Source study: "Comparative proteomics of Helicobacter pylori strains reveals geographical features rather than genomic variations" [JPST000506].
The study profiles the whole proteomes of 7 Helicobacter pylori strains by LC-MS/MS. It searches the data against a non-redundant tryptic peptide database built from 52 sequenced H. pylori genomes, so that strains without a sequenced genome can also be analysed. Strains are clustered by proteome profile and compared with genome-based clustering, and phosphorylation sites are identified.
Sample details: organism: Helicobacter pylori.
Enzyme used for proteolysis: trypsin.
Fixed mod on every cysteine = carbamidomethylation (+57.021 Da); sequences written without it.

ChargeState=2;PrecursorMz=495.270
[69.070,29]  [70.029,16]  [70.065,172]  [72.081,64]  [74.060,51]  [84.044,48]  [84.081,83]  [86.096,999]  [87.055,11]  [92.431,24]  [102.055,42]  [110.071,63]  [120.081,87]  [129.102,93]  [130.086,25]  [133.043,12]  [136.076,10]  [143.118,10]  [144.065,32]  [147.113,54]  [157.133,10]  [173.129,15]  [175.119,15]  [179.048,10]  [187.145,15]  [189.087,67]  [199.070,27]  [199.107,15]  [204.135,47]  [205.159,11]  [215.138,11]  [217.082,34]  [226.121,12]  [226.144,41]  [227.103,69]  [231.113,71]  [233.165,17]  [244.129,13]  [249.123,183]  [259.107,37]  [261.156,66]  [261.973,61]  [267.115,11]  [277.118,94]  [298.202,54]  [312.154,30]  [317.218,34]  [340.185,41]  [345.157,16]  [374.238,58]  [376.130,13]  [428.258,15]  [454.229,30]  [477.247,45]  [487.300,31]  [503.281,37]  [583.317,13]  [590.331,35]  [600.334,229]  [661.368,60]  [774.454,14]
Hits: {"EFIPELNK": "almost certain"}
PTMs: none
Molecular formula: C46H72N10O14
Calculated mass: 988.5229 Da
Matched intensity: 68%
Backbone bonds with an ion: 6 of 7
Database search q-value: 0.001
Species: Helicobacter pylori
Peaks accounted for:
| m/z | ion |
|---|---|
| 70.065 | Imm-P |
| 84.044 | Imm-E-H2O |
| 84.081 | Imm-K-NH3 |
| 86.096 | Imm-L/I |
| 87.055 | Imm-N |
| 102.055 | a1 |
| 120.081 | Imm-F |
| 129.102 | y1-H2O |
| 130.086 | y1-NH3 |
| 147.113 | y1 |
| 199.107 | int PE-CO |
| 227.103 | int PE |
| 244.129 | y2-NH3 |
| 249.123 | a2 |
| 259.107 | b2-H2O |
| 261.156 | y2 |
| 277.118 | b2 |
| 340.185 | int IPE |
| 374.238 | y3 |
| 454.229 | int PELN |
| 503.281 | y4 |
| 600.334 | y5 |
Probably mixed in: DTLAICLGK (2+, m/z 495.77): y2 204.135, b2 217.082, y3 317.218, y4 477.247, y5 590.331, y6 661.368, y7 774.454